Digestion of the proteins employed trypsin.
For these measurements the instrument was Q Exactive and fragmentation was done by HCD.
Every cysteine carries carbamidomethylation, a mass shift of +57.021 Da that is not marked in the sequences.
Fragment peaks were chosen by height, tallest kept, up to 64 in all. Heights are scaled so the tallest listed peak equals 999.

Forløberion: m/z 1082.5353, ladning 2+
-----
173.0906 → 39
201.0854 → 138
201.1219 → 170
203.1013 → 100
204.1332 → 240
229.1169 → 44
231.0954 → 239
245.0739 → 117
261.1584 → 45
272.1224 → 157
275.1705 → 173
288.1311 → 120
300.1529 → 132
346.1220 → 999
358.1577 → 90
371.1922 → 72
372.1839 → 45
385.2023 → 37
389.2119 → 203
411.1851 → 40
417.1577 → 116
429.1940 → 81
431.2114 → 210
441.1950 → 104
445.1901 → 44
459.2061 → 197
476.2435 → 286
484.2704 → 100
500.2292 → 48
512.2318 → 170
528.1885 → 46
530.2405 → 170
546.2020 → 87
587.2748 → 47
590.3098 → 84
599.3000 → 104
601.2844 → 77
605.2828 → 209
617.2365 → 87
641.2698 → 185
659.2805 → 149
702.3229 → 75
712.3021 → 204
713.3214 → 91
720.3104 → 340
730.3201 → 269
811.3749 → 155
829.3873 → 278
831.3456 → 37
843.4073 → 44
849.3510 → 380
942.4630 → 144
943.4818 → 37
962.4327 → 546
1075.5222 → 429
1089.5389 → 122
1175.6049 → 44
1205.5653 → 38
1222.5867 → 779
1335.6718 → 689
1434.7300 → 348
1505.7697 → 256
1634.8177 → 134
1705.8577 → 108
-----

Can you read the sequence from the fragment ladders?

Precursor neutral mass is 2163.056 Da (m/z 1082.5353, charge state 2+).

Start at 19.018 (water plus a proton) and follow the y series from the C-terminus:
y2 204.1332: +185.1154 = a gap (could be G + K, in either order)
y3 275.1705: +71.0373 = A
y4 389.2119: +114.0414 = N
y5 476.2435: +87.0316 = S
y6 605.2828: +129.0393 = E
y7 720.3104: +115.0276 = D
y8 849.3510: +129.0406 = E
y9 962.4327: +113.0817 = L/I
y10 1075.5222: +113.0895 = L/I
y11 1222.5867: +147.0645 = F
y12 1335.6718: +113.0851 = L/I
y13 1434.7300: +99.0582 = V
y14 1505.7697: +71.0397 = A
y15 1634.8177: +129.0480 = E
y16 1705.8577: +71.0400 = A
Last y -> MH+ (whole peptide): 458.21 = unidentified residues

With a proton (1.007) as the starting point, the b ladder from the N-terminus reads:
b2 231.0954: +230.0881 = a gap (could be E + T, in either order)
b3 346.1220: +115.0266 = D
b4 459.2061: +113.0841 = L/I
b5 530.2405: +71.0344 = A
b6 659.2805: +129.0400 = E
b7 730.3201: +71.0396 = A
b8 829.3873: +99.0672 = V
b9 942.4630: +113.0757 = L/I
b10 1089.5389: +147.0759 = F

Reading, N- to C-terminus: [gap 230.0881]DLAEAVLFLLEDESNA[gap 185.1154] (unresolved stretches are given as masses). Leu and Ile weigh the same, so both are written L.

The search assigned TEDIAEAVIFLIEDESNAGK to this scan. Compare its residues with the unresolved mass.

230.0881 = TE (calculated 230.090)
185.1154 = GK (calculated 185.116)
Total: 2163.058 Da calculated, 2163.056 Da from the precursor.

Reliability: very high, 99%
Fragment annotation:
  173.0906 internal AE-CO
  201.0854 internal AE
  201.1219 internal DI-CO
  203.1013 a2
  204.1332 y2
  229.1169 internal DI
  231.0954 b2
  245.0739 internal ED
  261.1584 internal IF
  272.1224 internal AEA
  275.1705 y3
  300.1529 internal DIA
  346.1220 b3
  358.1577 internal EDI
  371.1922 internal AEAV
  372.1839 y4-NH3
  385.2023 internal IAEA
  389.2119 y4
  429.1940 internal EDIA
  431.2114 a4
  441.1950 b4-H2O
  459.2061 b4
  476.2435 y5
  512.2318 b5-H2O
  530.2405 b5
  587.2748 y6-H2O
  605.2828 y6
  641.2698 b6-H2O
  659.2805 b6
  702.3229 a7
  712.3021 b7-H2O
  720.3104 y7
  730.3201 b7
  811.3749 b8-H2O
  829.3873 b8
  831.3456 y8-H2O
  849.3510 y8
  942.4630 b9
  962.4327 y9
  1075.5222 y10
  1089.5389 b10
  1205.5653 y11-NH3
  1222.5867 y11
  1335.6718 y12
  1434.7300 y13
  1505.7697 y14
  1634.8177 y15
  1705.8577 y16